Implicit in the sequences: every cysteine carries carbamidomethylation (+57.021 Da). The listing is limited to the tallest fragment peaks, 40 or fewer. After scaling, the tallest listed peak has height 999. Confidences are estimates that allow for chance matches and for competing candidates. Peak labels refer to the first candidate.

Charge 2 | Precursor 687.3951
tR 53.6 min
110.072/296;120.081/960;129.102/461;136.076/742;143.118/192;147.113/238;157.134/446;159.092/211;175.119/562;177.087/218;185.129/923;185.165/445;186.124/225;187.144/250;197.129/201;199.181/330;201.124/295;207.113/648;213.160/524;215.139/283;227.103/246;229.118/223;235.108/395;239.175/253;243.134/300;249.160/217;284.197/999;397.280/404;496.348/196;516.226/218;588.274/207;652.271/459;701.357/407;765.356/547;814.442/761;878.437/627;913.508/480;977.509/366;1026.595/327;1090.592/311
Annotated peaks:
y1: 175.119
y5: 652.271
y6: 765.356
y7: 878.437
y8: 977.509
y9: 1090.592
b2: 185.129
b3: 284.197
b4: 397.280
b5: 496.348
y5-CH4SO: 588.274
y6-CH4SO: 701.357
y7-CH4SO: 814.442
y8-CH4SO: 913.508
y9-CH4SO: 1026.595
a2: 157.134
ID: IAVLVLLNEM(+15.99)SR
How sure: 0.99
PTMs: oxidation on M10 | Chemical formula: C60H108N16O18S | Monoisotopic mass: 1372.7748 Da | Mass error: +0.6 ppm | Intensity explained: 49% | Cleavages seen: 7 of 11 | From protein: Anaphase-promoting complex subunit 5 (ANAPC5, Q9UJX4) | Species: Homo sapiens

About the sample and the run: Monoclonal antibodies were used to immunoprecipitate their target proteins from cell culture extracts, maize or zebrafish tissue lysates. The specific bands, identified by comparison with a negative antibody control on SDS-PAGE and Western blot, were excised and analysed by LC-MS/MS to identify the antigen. Conditions of this sample: material: SDS-PAGE gel band of immunoprecipitate; treatment: immunoprecipitation with monoclonal antibody; extract: antibody pull-down, in-gel digest. Proteins were digested with trypsin. Method used for fragmentation: HCD.